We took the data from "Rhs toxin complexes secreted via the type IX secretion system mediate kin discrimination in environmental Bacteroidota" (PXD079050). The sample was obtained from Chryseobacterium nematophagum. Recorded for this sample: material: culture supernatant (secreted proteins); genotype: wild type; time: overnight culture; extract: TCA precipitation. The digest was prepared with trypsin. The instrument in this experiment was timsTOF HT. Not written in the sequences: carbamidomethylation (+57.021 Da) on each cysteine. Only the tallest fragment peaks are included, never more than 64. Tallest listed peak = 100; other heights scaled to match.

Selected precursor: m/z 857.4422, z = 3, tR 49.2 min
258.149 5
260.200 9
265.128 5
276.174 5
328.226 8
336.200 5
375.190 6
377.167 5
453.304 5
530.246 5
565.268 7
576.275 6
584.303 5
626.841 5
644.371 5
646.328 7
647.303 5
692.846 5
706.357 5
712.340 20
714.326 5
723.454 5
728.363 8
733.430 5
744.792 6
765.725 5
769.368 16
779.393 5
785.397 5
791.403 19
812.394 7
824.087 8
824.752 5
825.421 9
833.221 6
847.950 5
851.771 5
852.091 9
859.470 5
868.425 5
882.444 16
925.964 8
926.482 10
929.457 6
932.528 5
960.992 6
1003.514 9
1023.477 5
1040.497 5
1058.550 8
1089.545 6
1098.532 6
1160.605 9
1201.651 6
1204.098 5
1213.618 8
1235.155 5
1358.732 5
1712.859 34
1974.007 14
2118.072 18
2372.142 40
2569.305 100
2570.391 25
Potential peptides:
  VVHDNFGIVEGLMTTVHATTATQ(+0.98)K [60%]
  VVHDNFGIVEGLMTTVHATTATQK at M+1 [10%]
The 1 Da shift has two readings: isotope or deamidation.
Annotation (top candidate):
336.200: b3
375.190: internal-TTAT
565.268: b5
584.303: b11++
706.357: b13++
712.340: b6
769.368: b7
851.771: precursor-NH3+++
882.444: b8
960.992: b18++
1003.514: y19++
1058.550: y10
1204.098: b23-NH3++
1712.859: b16
2372.142: y22